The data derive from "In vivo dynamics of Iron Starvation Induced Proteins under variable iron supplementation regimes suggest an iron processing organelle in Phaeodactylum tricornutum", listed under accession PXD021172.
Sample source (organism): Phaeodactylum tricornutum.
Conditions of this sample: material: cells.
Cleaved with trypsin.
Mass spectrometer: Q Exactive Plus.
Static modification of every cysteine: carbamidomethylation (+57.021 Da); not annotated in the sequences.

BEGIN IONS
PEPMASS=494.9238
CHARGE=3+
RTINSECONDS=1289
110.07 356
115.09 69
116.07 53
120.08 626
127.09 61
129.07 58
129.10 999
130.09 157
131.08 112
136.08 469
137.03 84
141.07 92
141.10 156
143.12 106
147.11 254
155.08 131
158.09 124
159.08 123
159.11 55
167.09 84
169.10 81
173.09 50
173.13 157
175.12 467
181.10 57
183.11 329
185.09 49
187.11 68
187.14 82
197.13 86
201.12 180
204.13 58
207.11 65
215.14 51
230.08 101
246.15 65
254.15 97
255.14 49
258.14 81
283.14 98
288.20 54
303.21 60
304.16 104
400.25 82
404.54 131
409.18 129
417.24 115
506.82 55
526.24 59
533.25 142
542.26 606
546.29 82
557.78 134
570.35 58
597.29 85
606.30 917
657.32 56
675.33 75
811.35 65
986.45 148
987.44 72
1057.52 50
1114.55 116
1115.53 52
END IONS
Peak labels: y1 = 175.12, y2 = 304.16, y3 = 417.24, y4 = 546.29, y5 = 675.33, y8 = 986.45, y9(2+) = 542.26, b4 = 400.25, y1-NH3 = 158.09, y5-H2O = 657.32, y6-NH3 = 811.35, y9-H2O(2+) = 533.25, int PGTH[+15.9949] = 409.18, imm H = 110.07
Interpretation: KLSAPGTH[+15.9949]EELER (confidence 70%)
Observed mass: 1481.750 Da